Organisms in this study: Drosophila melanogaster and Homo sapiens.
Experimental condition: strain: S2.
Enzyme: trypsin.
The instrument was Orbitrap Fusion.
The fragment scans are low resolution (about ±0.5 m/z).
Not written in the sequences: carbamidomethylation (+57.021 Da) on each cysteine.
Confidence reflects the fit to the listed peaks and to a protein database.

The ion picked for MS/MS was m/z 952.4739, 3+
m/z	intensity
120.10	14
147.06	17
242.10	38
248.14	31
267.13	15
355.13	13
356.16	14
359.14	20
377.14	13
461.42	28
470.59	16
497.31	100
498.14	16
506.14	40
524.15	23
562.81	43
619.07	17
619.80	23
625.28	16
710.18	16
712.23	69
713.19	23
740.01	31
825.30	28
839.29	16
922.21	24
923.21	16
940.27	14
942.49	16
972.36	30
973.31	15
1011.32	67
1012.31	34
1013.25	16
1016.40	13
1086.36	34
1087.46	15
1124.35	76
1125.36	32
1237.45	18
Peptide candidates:
#1 HESLQDETALLQLYQNFLSTFETK: 99%
Modifications: none
Theoretical neutral mass: 2854.4025 Da
Precursor error: -0.9 ppm
Share of listed intensity explained: 77%
Bond coverage: 17 of 23
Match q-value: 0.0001
Neutral mass: 2854.400 Da
Fragment annotation:
120.10 imm F
147.06 y1
248.14 y2
267.13 b2
359.14 y3-H2O
377.14 y3
470.59 b8++
506.14 b9++ or y4-H2O
524.15 y4
562.81 b10++
619.07 b11++
625.28 y5
710.18 b6
712.23 y6
713.19 y6 13C
740.01 b13++
825.30 y7
839.29 b7
922.21 b8-H2O
923.21 b8-H2O 13C
940.27 b8
942.49 b16++
972.36 y8
973.31 y8 13C
1011.32 b9
1012.31 b9 13C
1016.40 b17++
1086.36 y9
1087.46 y9 13C
1124.35 b10
1125.36 b10 13C
1237.45 b11